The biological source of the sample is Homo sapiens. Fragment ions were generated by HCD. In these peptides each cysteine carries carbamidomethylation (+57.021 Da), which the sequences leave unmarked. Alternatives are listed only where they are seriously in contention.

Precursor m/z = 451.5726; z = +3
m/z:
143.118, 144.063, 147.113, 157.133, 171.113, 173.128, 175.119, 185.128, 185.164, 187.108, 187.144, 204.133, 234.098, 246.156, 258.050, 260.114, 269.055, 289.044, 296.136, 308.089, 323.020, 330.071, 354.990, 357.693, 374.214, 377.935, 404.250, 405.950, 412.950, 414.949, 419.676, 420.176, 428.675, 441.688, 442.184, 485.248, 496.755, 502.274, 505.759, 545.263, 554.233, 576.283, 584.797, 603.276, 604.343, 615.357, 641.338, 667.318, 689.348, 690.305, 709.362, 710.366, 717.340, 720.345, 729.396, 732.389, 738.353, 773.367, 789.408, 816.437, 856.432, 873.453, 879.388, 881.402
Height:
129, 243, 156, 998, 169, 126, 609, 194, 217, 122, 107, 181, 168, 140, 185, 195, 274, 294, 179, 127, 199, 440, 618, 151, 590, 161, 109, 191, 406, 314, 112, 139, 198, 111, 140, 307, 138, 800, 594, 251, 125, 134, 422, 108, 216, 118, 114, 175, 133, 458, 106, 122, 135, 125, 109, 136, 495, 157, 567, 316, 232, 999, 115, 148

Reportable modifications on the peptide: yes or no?
No, none to report.

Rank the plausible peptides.
AIGTHGSNIQQAR
Match probability: 99%

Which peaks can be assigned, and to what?
y1 175.119
y2 246.156
y3 374.214
y4 502.274
y5 615.357
y6 729.396
y7 816.437
y8 873.453
y9(2+) 505.759
y11(2+) 584.797
y12(2+) 641.338
b2 185.128
b8 738.353
y4-17 485.248
y8-17 856.432
y9-18(2+) 496.755
y11-17(2+) 576.283
b8-18 720.345
a2 157.133
int(IG-28) 143.118
int(IG) 171.113
int(GTH) 296.136

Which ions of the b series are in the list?
b2 and b8.

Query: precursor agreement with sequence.
m/z calculated: 451.5725. Resulting error: +0.2 ppm.

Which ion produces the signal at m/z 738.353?
It is b8 at m/z 738.353: the first 8 residues (AIGTHGSN), charge 1+.